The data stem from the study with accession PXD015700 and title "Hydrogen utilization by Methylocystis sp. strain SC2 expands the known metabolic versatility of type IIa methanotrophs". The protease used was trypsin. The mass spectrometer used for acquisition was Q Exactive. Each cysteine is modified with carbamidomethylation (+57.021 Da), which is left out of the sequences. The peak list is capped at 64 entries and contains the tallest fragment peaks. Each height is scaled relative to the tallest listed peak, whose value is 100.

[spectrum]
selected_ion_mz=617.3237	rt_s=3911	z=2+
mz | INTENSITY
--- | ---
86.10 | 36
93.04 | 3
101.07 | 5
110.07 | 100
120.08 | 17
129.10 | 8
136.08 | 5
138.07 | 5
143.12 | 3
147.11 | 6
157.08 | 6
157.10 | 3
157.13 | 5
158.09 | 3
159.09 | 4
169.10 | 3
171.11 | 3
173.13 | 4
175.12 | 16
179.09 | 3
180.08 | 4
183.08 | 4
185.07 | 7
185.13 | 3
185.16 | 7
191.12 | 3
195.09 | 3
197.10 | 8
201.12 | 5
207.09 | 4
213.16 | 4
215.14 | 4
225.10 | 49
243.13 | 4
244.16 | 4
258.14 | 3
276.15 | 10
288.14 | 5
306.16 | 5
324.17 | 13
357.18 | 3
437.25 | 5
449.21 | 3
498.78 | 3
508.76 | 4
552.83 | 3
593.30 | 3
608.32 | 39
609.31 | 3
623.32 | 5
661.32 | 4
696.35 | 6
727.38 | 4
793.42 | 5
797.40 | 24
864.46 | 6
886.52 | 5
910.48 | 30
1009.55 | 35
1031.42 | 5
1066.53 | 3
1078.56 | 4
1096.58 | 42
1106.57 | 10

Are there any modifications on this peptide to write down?
No, none.

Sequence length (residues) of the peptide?
The peptide has 11 residues.

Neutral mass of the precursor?
1232.633 Da, calculated as (m/z − 1.00728) × 2.

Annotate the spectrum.
immonium H	110.07
b2	225.10
y10	1096.58
precursor-H2O++	608.32
immonium L/I	86.10
y9	1009.55
y8	910.48
y7	797.40
immonium F	120.08
y1	175.12
b3	324.17
int. GV-CO	129.10
a2	197.10
int. VI-CO	185.16
y6	696.35
b4	437.25
b3-H2O	306.16
b2-H2O	207.09
int. IT	215.14
int. VI	213.16
int. GV	157.10
y1-NH3	158.09

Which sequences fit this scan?
HSVITSMFGVR
P(correct): 99%

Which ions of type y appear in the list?
y1, y6, y7, y8, y9 and y10.

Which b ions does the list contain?
b2, b3 and b4.

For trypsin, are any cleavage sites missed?
No missed sites.